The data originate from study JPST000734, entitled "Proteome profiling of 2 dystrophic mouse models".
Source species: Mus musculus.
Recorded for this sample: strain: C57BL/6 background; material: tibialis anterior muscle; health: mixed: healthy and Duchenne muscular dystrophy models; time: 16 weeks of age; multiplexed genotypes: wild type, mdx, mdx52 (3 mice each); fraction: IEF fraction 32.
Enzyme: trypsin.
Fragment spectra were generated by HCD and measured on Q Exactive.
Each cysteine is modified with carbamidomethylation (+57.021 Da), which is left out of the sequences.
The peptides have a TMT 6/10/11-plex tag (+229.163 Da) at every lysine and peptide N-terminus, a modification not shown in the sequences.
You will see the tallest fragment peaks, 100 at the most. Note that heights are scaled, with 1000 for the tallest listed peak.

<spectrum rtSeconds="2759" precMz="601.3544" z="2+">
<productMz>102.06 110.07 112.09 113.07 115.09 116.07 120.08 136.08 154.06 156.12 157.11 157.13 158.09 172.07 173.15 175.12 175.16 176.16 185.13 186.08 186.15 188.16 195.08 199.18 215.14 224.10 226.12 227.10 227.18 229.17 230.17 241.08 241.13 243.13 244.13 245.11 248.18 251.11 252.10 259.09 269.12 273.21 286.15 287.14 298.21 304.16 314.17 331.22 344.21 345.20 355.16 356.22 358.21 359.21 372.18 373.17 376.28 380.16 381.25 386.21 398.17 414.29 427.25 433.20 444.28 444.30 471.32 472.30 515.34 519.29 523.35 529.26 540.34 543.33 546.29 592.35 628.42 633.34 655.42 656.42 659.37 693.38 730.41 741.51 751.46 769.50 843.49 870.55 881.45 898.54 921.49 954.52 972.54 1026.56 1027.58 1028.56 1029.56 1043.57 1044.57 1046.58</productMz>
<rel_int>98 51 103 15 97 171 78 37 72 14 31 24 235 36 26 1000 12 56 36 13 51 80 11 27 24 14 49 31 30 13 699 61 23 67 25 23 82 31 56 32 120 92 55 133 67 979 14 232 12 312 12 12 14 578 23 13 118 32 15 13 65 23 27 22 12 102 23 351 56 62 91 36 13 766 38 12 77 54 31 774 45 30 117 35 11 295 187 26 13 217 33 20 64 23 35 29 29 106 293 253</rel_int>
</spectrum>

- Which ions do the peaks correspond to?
  m/z 175.12: y1+ +R
m/z 304.16: y2+ +E
m/z 433.20: y3+ +E
m/z 546.29: y4+ +L
m/z 659.37: y5+ +L
m/z 730.41: y6+ +A
m/z 843.49: y7+ +I
m/z 359.21: b1+ +E
m/z 472.30: b2+ +I
m/z 543.33: b3+ +A
m/z 656.42: b4+ +L
m/z 769.50: b5+ +L
m/z 898.54: b6+ +E
m/z 157.11: y1-H2O+
m/z 158.09: y1-NH3+
m/z 286.15: y2-H2O+
m/z 287.14: y2-NH3+
m/z 529.26: y4-NH3+
m/z 331.22: a1+
m/z 444.30: a2+
m/z 515.34: a3+
m/z 628.42: a4+
m/z 741.51: a5+
m/z 870.55: a6+
m/z 592.35: parent-H2O++
m/z 157.13: int. IA-CO
m/z 185.13: int. IA
m/z 199.18: int. LL-CO
m/z 215.14: int. LE-CO
m/z 227.18: int. LL
m/z 241.08: int. EE-H2O
m/z 243.13: int. LE
m/z 259.09: int. EE
m/z 298.21: int. IAL
m/z 356.22: int. LLE
m/z 372.18: int. LEE
m/z 427.25: int. ALLE
m/z 102.06: Imm-E
m/z 112.09: Imm-R-NH3
m/z 230.17: cleaved tag

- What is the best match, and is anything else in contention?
  #1 EIALLEER (very high)

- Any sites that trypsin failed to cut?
  The peptide contains none.

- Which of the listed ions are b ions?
  b1, b2, b3, b4, b5 and b6.

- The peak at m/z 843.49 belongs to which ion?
  The ion y7+ accounts for m/z 843.49: the last 7 residues (IALLEER), charge 1+.

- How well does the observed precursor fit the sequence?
  Since the calculated m/z is 601.3531, the error works out to +2.1 ppm.